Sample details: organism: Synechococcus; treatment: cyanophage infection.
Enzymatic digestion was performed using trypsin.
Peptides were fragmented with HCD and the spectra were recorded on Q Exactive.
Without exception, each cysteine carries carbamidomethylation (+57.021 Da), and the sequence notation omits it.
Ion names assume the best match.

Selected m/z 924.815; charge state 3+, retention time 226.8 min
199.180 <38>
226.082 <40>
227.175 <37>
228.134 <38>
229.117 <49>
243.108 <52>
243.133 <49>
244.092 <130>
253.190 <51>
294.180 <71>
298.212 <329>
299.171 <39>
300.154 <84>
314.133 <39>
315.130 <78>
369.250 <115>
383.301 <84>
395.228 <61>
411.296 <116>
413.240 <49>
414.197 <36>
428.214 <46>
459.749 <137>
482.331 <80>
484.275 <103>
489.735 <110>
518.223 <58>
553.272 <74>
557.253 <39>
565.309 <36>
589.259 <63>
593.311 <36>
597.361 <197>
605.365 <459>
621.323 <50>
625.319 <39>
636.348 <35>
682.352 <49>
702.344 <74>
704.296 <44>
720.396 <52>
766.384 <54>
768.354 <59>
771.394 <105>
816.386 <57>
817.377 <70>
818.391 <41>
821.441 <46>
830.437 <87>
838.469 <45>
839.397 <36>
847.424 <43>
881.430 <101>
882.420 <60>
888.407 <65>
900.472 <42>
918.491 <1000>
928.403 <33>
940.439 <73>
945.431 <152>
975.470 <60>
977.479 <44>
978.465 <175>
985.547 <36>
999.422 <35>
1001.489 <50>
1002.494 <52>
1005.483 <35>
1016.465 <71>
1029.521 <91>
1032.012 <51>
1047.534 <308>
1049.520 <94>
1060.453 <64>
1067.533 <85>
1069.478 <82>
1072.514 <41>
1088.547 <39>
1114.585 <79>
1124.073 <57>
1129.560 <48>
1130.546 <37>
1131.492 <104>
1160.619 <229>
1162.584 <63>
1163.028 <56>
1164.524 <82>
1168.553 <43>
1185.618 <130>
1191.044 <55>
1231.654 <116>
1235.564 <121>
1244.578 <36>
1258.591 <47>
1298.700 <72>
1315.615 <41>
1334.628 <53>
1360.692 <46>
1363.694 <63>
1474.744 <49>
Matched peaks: 918.491 (y8) | 605.365 (y5) | 298.212 (b3) | 1047.534 (y9) | 1160.619 (y10) | 597.361 (b6) | 459.749 (y8^2) | 1185.618 (b12) | 244.092 (NE internal) | 411.296 (b4) | 1231.654 (y11) | 369.250 (ALIA internal) | 1029.521 (y9-18) | 300.154 (IAD internal) | 383.301 (a4) | 482.331 (b5) | 1114.585 (b11) | 315.130 (NEA internal) | 1298.700 (b13) | 294.180 (y2) | 589.259 (PGSFEA internal) | 395.228 (y3) | 518.223 (PGSFE internal) | 720.396 (y6) | 1002.494 (y18-18^2) | 1474.744 (y13) | 243.133 (LE internal) | 413.240 (LIAD internal) | 1360.692 (y12) | 821.441 (y7) | 428.214 (EALN internal) | 838.469 (b9) | 900.472 (y8-18) | 226.082 (NE-18 internal) | 299.171 (ALN internal) | 625.319 (PTDPLT internal) | 1088.547 (y20^2) | 314.133 (PTD internal) | 228.134 (LN internal) | 199.180 (LI-28 internal) | 227.175 (LI internal)
Peptide call: IALIADPGSFEALNEALEPTDPLTFK (firm)
Theoretical neutral mass: 2771.4269 Da; Explained intensity: 57%; Bond coverage: 18 of 25; Order not shown by the fragments: I1-L3, P7-S9, F10-E11, P22-L23, F25-K26